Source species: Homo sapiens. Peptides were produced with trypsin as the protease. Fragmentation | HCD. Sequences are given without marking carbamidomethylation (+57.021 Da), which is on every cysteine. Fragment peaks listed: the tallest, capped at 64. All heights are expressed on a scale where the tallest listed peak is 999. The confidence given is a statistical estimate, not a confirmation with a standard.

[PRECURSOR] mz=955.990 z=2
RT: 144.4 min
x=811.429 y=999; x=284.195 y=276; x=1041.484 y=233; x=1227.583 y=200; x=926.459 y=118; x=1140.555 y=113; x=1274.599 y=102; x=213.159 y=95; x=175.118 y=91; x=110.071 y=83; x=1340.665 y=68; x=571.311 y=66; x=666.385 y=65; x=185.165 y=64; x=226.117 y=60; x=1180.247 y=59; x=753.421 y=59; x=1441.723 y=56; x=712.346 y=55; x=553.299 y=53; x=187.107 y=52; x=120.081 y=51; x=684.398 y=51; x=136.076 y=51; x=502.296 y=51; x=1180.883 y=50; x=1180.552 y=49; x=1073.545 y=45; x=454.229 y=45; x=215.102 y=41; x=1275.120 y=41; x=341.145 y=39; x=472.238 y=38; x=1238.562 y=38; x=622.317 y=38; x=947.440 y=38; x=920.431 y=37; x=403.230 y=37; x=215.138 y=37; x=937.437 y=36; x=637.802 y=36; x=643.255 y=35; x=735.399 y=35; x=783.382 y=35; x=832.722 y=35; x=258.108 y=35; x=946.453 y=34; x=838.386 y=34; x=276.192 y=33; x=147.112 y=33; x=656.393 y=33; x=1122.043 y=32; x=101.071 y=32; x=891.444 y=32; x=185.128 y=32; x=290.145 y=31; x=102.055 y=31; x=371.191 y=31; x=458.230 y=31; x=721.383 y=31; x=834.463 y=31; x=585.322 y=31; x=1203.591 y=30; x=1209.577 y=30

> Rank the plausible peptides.
1. VLAGETLSVN[Deamidated]DPPDVLDR 99%

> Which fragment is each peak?
  102.06 imm. E
  175.12 y1
  185.13 int. LA
  185.17 a2
  187.11 int. SV
  213.16 b2
  215.10 int. VN[Deamidated]
  215.14 int. TL
  258.11 int. AGE
  284.20 b3
  290.15 y2
  371.19 int. LAGE
  403.23 y3
  502.30 y4
  553.30 b6-H2O
  571.31 b6
  656.39 a7
  666.39 b7-H2O
  684.40 b7
  712.35 y13-H2O++
  753.42 b8-H2O
  811.43 y7
  926.46 y8
  1041.48 y9
  1140.56 y10
  1209.58 y11-H2O
  1227.58 y11
  1340.67 y12
  1441.72 y13

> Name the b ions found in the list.
b2, b3, b6 and b7.

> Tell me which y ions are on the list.
y1, y2, y3, y4, y7, y8, y9, y10, y11, y12 and y13.